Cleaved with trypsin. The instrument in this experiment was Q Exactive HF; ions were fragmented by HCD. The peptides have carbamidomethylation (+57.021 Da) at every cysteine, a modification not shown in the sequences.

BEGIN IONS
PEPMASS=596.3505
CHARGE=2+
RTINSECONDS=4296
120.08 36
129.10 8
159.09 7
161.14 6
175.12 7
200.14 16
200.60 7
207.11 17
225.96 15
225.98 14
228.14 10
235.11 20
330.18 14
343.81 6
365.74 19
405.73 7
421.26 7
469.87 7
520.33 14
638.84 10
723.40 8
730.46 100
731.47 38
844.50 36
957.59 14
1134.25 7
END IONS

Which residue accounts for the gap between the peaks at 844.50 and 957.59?
Delta = 113.09; match: leucine or isoleucine (L/I) (residue mass 113.08).

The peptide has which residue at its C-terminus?
It is arginine (R).

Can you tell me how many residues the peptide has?
Residues: 10.

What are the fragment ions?
730.46: y6+
844.50: y7+
120.08: imm. F
235.11: b2+
365.74: y6++
207.11: a2+
200.14: LN-CO internal
330.18: b3-H2O+
520.33: y4+
957.59: y8+
228.14: LN internal
175.12: y1+
421.26: y3+

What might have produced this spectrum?
FSLNPIVVFR
Confidence in the match: confident, 99%

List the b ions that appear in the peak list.
b2.

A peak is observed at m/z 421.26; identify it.
The ion observed at m/z 421.26 is y3+. It represents the last 3 residues (VFR), charge 1+.

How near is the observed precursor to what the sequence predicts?
Calc. m/z 596.3479, error +4.4 ppm.